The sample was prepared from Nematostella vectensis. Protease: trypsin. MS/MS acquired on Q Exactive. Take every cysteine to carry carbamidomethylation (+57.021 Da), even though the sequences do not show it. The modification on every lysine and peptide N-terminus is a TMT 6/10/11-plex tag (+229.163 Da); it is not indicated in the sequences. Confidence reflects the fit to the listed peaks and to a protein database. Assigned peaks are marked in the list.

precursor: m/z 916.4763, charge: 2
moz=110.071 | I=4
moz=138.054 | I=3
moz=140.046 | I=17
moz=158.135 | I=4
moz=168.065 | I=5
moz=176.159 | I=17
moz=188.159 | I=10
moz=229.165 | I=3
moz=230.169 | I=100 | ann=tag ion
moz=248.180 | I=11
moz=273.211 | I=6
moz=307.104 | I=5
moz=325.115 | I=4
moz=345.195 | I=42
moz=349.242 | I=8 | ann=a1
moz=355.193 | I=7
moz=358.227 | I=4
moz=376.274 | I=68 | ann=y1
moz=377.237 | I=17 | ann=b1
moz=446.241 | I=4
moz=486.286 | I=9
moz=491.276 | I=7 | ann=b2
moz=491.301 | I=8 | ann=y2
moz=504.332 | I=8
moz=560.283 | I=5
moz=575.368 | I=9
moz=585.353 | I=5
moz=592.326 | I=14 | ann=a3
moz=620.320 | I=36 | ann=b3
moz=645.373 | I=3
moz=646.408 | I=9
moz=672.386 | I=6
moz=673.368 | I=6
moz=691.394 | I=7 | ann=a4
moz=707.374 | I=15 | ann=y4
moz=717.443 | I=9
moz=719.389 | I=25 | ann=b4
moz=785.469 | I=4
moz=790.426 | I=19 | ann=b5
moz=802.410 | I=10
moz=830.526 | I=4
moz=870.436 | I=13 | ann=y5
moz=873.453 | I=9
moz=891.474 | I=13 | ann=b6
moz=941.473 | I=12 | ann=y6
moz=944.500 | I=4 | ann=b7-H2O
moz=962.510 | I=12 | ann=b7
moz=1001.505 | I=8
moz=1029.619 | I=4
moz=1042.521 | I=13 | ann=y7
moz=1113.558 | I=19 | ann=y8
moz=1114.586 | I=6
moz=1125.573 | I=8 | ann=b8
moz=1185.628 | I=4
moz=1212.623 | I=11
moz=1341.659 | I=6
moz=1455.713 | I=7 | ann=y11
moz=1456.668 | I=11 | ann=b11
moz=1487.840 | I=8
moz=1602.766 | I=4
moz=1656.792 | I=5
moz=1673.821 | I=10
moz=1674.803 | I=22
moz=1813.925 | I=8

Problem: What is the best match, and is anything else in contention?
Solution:
- FNEVATAYSEDK	99%

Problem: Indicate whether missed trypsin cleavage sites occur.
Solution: Missed cleavages: none.

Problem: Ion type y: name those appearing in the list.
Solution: y1, y2, y4, y5, y6, y7, y8 and y11.

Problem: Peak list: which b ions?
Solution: b1, b2, b3, b4, b5, b6, b7, b8 and b11.

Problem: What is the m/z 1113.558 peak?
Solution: What appears at m/z 1113.558 is y8, namely the last 8 residues (ATAYSEDK), charge 1+.